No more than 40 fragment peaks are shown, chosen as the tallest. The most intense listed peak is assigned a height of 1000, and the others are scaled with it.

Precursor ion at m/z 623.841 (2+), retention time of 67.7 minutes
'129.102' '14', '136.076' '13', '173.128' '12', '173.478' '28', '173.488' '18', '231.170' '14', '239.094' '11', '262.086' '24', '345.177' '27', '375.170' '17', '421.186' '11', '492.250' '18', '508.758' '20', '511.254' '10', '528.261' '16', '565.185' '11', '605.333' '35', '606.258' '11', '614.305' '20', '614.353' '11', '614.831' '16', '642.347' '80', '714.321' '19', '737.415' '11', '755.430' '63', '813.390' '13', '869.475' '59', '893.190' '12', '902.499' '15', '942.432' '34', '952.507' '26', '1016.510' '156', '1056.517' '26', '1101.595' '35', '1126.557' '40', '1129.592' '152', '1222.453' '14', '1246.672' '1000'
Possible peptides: {"KTDPSILGGM[Oxidation]IV": "99%"}
Modified residues: oxidation on M10
Share of listed intensity explained: 85%
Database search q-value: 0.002
Measured neutral mass: 1245.667 Da
Fragment assignments:
231.170 → y2
262.086 → internal GGM[Oxidation]
345.177 → b3
375.170 → internal LGGM[Oxidation]
492.250 → y5
508.758 → b10^2+
511.254 → b5-18
605.333 → y6
614.353 → a6
614.831 → parent-18^2+
642.347 → b6
737.415 → b7-18
755.430 → b7
869.475 → b9
902.499 → y9
952.507 → b10-64
1016.510 → b10
1101.595 → a11
1129.592 → b11
1246.672 → parent

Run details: Source organism: Homo sapiens. Sample details: run type: fraction series; strain: SK-N-MC expressing HLA-A*02:01; material: cells; health: Ewing sarcoma; treatment: untreated; extract: HLA class I peptides (bb7.2 immunoprecipitation); fraction: 1. Digestion protocol: none (no protease). Acquisition was done on Orbitrap Fusion.